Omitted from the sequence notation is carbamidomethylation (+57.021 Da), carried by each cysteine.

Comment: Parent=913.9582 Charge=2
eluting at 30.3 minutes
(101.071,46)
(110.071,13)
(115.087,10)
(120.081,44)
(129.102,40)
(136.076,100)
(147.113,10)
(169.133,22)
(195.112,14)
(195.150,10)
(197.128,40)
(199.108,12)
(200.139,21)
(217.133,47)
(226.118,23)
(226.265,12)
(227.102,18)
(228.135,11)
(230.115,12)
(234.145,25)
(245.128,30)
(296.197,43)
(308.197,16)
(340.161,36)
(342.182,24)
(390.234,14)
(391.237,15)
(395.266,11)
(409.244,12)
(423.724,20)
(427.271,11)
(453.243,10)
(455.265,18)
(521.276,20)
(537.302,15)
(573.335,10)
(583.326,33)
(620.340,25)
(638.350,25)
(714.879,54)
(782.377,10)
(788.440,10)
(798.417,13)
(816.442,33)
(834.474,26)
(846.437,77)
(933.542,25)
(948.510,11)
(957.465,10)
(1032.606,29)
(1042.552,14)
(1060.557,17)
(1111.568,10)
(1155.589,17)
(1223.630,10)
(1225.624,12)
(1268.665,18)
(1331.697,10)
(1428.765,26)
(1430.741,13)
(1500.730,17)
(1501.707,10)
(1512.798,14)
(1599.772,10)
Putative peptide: QVVSGMNYFLDVELGR - high
PTMs: none
Precursor error: -0.8 ppm
Bond coverage: 6 of 15
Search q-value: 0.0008
Precursor neutral mass: 1825.902 Da
Ions assigned:
| m/z | ion |
|---|---|
| 573.34 | y5 |
| 948.51 | y8 |
| 1111.57 | y9 |
| 1225.62 | y10 |
| 1500.73 | y13 |
| 1599.77 | y14 |
| 228.14 | b2 |
| 453.24 | b5-H2O |
| 101.07 | a1 |
| 200.14 | a2 |
| 120.08 | imm. F |
| 136.08 | imm. Y |

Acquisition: Peptides were produced with trypsin as the protease. Note that the instrument was Orbitrap Exploris 480.